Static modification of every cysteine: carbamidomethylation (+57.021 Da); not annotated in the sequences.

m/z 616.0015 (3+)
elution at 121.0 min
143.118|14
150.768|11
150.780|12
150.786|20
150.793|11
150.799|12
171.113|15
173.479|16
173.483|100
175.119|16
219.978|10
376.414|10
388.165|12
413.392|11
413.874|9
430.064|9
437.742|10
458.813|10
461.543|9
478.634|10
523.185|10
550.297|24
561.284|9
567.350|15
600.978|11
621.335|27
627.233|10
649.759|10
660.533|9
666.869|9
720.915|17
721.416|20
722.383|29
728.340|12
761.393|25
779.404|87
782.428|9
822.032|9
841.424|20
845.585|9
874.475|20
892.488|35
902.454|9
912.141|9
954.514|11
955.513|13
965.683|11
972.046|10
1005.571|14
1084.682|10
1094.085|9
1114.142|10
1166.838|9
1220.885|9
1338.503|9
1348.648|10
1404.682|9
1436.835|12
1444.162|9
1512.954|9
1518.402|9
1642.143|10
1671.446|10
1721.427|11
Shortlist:
1. GLGCPVGSLLLGTADFIR, 99%
PTMs: only the fixed ones | Formula: C82H136N22O24S | Monoisotopic mass: 1844.9819 Da | Precursor error: +0.4 ppm | Bond coverage: 10 of 17 | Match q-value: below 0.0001 | Protein: Aromatic amino acid beta-eliminating lyase/threonine aldolase domain-containing protein (CHLRE_10g423550v5, A8ICF1) | Observed mass: 1844.983 Da | Residues whose order the peaks leave open: G1-L2, G3-C4, P5-S8, D15-I17
Annotation:
143.118|14 = a2
150.768|11 = n/a
150.780|12 = n/a
150.786|20 = n/a
150.793|11 = n/a
150.799|12 = n/a
171.113|15 = b2
173.479|16 = n/a
173.483|100 = n/a
175.119|16 = y1
219.978|10 = n/a
376.414|10 = n/a
388.165|12 = b4
413.392|11 = n/a
413.874|9 = n/a
430.064|9 = n/a
437.742|10 = y8-H2O^2
458.813|10 = n/a
461.543|9 = n/a
478.634|10 = n/a
523.185|10 = n/a
550.297|24 = y4
561.284|9 = n/a
567.350|15 = int(PVGSLL)
600.978|11 = n/a
621.335|27 = y5
627.233|10 = n/a
649.759|10 = n/a
660.533|9 = n/a
666.869|9 = n/a
720.915|17 = y14-H2O^2
721.416|20 = y14-H2O^2 M+1
722.383|29 = y6
728.340|12 = b8
761.393|25 = y7-H2O
779.404|87 = y7
782.428|9 = n/a
822.032|9 = n/a
841.424|20 = b9
845.585|9 = n/a
874.475|20 = y8-H2O
892.488|35 = y8
902.454|9 = n/a
912.141|9 = n/a
954.514|11 = b10
955.513|13 = n/a
965.683|11 = n/a
972.046|10 = n/a
1005.571|14 = y9
1084.682|10 = n/a
1094.085|9 = n/a
1114.142|10 = n/a
1166.838|9 = n/a
1220.885|9 = n/a
1338.503|9 = n/a
1348.648|10 = n/a
1404.682|9 = n/a
1436.835|12 = n/a
1444.162|9 = n/a
1512.954|9 = n/a
1518.402|9 = n/a
1642.143|10 = n/a
1671.446|10 = n/a
1721.427|11 = n/a

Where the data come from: Derived from Chlamydomonas reinhardtii. The sample: material: soluble secretome of mating gametes; extract: SDS-PAGE gel slice, tryptic digest. Proteins were subjected to digestion with trypsin. Data were collected with HCD fragmentation on Orbitrap Fusion.